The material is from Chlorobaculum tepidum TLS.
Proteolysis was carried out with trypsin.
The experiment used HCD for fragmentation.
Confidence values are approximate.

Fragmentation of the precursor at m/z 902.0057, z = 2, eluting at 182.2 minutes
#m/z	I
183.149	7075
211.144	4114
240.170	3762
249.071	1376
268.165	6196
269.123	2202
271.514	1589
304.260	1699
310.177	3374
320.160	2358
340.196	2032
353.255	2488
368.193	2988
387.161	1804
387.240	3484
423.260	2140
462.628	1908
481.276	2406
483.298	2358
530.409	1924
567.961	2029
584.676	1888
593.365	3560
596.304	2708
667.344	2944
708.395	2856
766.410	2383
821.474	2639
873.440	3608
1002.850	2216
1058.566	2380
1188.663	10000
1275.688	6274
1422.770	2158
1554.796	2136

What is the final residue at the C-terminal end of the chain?
It is lysine (K).

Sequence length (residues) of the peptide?
Length: 17 residues.

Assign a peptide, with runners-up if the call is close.
IGPLFSPGNVIDAVLYK (prob. 0.99)

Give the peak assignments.
183.149 internal-PL-CO, 211.144 internal-PL, 240.170 a3, 268.165 b3, 269.123 internal-PGN, 310.177 y2, 368.193 internal-PGNV, 423.260 y3, 481.276 internal-PGNVI, 593.365 y5, 596.304 internal-PGNVID, 708.395 y6, 821.474 y7, 1188.663 y11, 1275.688 y12, 1422.770 y13

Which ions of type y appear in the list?
y2, y3, y5, y6, y7, y11, y12 and y13.